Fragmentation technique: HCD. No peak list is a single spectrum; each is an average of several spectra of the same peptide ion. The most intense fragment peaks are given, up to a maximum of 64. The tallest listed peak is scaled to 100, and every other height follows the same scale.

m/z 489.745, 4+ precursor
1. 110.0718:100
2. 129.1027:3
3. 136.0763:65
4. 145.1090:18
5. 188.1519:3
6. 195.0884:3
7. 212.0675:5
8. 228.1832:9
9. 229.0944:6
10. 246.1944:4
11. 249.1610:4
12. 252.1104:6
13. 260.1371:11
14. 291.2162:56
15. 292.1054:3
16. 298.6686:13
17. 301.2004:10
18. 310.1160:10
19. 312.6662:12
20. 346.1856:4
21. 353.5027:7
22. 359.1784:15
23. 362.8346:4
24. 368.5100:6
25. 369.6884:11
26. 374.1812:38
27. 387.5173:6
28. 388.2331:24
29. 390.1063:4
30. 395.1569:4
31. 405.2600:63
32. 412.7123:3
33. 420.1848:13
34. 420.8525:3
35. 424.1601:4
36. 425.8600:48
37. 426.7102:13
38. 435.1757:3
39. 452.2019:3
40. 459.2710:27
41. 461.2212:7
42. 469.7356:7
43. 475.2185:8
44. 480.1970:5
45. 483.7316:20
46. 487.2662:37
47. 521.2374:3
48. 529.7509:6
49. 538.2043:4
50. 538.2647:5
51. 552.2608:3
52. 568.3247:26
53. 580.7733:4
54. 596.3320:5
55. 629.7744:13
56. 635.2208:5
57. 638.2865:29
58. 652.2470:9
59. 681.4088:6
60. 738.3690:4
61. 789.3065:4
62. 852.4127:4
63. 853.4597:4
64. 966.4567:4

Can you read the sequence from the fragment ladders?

Precursor neutral mass is 1954.951 Da (m/z 489.745, charge state 4+).

y ladder, read from the C-terminal end, beginning with water plus a proton (19.018):
y1 291.2162: +272.1984 = K(+144.10)
y2 405.2600: +114.0438 = N
y3 568.3247: +163.0647 = Y
y4 681.4088: +113.0841 = L/I
y6 853.4597: +172.0509 = a gap, perhaps D + G
Taking the last y ion from MH+ leaves 1102.50 = unidentified residues

b ladder as read from the N-terminus, with a proton (1.007) as the base:
b1 260.1371: +259.1298 = D with the terminal +144.10
b2 374.1812: +114.0441 = N
b3 487.2662: +113.0850 = L/I
b5 738.3690: +251.1028 = a gap, perhaps H + N
b6 852.4127: +114.0437 = N
b7 966.4567: +114.0440 = N

b 966.4567 plus y 853.4597 differs from the neutral mass plus two protons by 137.05 = H

From these steps alone: [iTRAQ4plex]-DNL{251.1028}NNH{172.0509}LYNK[iTRAQ4plex]. Each L may be isoleucine.

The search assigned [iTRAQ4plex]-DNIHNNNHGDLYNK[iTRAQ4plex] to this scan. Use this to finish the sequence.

Gap 251.1028 -> HN (251.102)
Gap 172.0509 -> GD (172.048)
The whole peptide comes to 1954.949 Da, against 1954.951 measured.

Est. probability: 0.99
Fragment annotation: 291.2162: y1, 405.2600: y2, 568.3247: y3, 681.4088: y4, 853.4597: y6, 260.1371: b1, 374.1812: b2, 487.2662: b3, 312.6662: b4^2, 738.3690: b5, 369.6884: b5^2, 852.4127: b6, 426.7102: b6^2, 966.4567: b7, 483.7316: b7^2, 552.2608: b8^2, 368.5100: b8^3, 580.7733: b9^2, 387.5173: b9^3, 638.2865: b10^2, 425.8600: b10^3, 388.2331: y2-NH3, 475.2185: b7-NH3^2, 629.7744: b10-NH3^2, 346.1856: a2, 459.2710: a3, 195.0884: int(HG), 229.0944: int(NN), 252.1104: int(HN), 310.1160: int(HGD), 424.1601: int(NHGD), 480.1970: int(HNNN), 110.0718: imm H, 136.0763: imm Y, 145.1090: whole tag